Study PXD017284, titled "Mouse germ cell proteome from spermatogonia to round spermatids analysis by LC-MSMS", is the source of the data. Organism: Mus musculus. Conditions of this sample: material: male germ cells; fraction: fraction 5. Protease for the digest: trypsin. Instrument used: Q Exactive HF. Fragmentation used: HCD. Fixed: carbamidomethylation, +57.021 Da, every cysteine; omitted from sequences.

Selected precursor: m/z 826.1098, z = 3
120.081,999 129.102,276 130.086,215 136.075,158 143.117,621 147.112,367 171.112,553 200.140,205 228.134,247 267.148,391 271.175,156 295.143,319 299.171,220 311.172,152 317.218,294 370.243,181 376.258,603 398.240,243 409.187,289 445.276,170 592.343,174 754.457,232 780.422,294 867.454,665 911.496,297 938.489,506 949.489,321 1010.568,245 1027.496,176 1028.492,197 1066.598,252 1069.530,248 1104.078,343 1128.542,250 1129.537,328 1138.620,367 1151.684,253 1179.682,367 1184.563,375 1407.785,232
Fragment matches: 120.081 immonium F | 129.102 y1-H2O | 130.086 y1-NH3 | 143.117 a2 | 147.112 y1 | 171.112 b2 | 228.134 internal VGA | 299.171 internal QGI | 317.218 y3 | 370.243 a5 | 398.240 b5 | 445.276 y4 | 592.343 y5 | 754.457 b8 | 780.422 y7 | 867.454 y8 | 938.489 y9 | 1066.598 b12 | 1069.530 y10 | 1104.078 y22^2 | 1151.684 a13 | 1179.682 b13 | 1184.563 y11 | 1407.785 b15
Candidate sequences:
#1 GLVGAVTRPTGGIIDMASSTFQGIK, 99%
Mods: none | Elemental formula: C108H182N30O34S | Share of listed intensity explained: 65% | Backbone bonds with an ion: 15 of 24 | Protein match: Intermembrane lipid transfer protein VPS13A (Vps13a, Q5H8C4) | Residues: 2993-3017 | Precursor neutral mass: 2475.308 Da | Residues whose order the peaks leave open: G1-L2, G4-A5, V6-R8, P9-G12, S19-T20, G23-I24